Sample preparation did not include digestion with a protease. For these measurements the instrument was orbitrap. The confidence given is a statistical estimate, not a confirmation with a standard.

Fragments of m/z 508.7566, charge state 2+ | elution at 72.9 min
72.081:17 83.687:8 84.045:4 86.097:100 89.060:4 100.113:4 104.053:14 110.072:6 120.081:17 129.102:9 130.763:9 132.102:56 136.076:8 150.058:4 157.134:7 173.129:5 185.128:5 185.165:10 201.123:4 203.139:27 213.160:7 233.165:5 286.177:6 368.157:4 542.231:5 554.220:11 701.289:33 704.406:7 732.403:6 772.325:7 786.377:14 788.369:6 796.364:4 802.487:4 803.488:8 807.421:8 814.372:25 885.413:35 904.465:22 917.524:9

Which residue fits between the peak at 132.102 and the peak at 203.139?
The separation is 71.037, consistent with alanine (A) at residue mass 71.037.

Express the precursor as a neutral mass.
Neutral mass: 1015.499 Da; formula: (m/z − 1.00728) × 2.

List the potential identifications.
TEHGEFLAL, probability 0.99

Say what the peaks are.
132.102 -> y1, 203.139 -> y2, 368.157 -> b3, 554.220 -> b5, 701.289 -> b6, 814.372 -> b7, 885.413 -> b8, 185.128 -> y2-H2O, 796.364 -> b7-H2O, 786.377 -> a7, 84.045 -> immonium E-H2O, 86.097 -> immonium L/I, 110.072 -> immonium H, 120.081 -> immonium F

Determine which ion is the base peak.
Assignment for m/z 86.097: immonium L/I, i.e. the immonium ion of leucine or isoleucine.